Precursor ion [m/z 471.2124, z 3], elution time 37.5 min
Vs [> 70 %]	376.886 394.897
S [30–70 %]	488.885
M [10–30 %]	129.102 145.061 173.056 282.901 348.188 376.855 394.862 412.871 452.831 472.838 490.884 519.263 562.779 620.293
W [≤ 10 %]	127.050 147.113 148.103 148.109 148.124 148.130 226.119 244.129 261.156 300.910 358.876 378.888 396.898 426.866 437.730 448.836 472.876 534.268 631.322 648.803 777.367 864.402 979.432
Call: DGDSYRSPWSNK [99%]
Mods: none
Calculated mass: 1410.6164 Da
Precursor mass error: -0.7 ppm
Matched intensity: 25%
Cleavages seen: 10 of 11
Organism: Homo sapiens
Order not fixed by the main ion series: R6-S7
Assigned peaks:
| m/z | ion |
|---|---|
| 129.102 | y(1)-H2O |
| 145.061 | a(2) |
| 147.113 | y(1) |
| 173.056 | b(2) |
| 244.129 | y(2)-NH3 |
| 261.156 | y(2) |
| 348.188 | y(3) |
| 437.730 | y(7)++ |
| 519.263 | y(8)++ |
| 534.268 | y(4) |
| 562.779 | y(9)++ |
| 620.293 | y(10)++ |
| 631.322 | y(5) |
| 648.803 | y(11)++ |

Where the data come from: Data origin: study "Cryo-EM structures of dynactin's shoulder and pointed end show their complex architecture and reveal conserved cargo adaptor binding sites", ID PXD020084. The analysed material came from Homo sapiens. Conditions of this sample: run type: fraction series; material: purified dynactin complex from brain; treatment: BS3 crosslinking; dose: 1.5 mM BS3; time: 2 hours crosslinking at 4 °C; extract: strong cation exchange crosslink enrichment; fraction: SCX fractions 18-19. The protein sample was treated with trypsin for digestion. The instrument was Orbitrap Fusion Lumos.